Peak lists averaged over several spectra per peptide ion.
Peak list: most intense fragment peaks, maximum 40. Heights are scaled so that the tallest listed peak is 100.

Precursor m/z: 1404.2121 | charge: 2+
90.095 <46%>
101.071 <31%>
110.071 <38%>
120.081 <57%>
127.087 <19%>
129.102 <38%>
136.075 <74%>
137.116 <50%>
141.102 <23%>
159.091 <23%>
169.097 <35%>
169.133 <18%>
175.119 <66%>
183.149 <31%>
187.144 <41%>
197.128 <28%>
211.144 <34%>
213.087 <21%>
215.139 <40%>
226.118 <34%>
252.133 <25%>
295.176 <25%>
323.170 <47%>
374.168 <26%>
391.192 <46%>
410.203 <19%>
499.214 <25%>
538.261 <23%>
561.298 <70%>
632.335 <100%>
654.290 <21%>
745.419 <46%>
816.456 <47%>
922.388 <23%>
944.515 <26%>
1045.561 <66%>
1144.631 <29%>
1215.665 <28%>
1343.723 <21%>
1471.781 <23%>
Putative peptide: TLTPGPASQDGPDVQQAVTQAIAGLSER [0.90]
PTMs: none | Share of listed intensity explained: 66% | Source protein: Multifunctional conjugation protein TraI (traI, P14565)
Assignments: imm. Q = 101.071, PA-CO internal = 141.102, PA internal = 169.097, y1 = 175.119, a2 = 187.144, b2-H2O = 197.128, PD internal = 213.087, b2 = 215.139, GPA internal = 226.118, PGP internal = 252.133, PGPA internal = 323.170, y3-NH3 = 374.168, y3 = 391.192, PGPAS internal = 410.203, PASQD internal = 499.214, PGPASQ internal = 538.261, y5 = 561.298, y6 = 632.335, y7 = 745.419, y8 = 816.456, y9 = 944.515, y10 = 1045.561, y11 = 1144.631, y12 = 1215.665, y13 = 1343.723, y14 = 1471.781

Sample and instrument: Biological source: Escherichia coli. These are HCD spectra.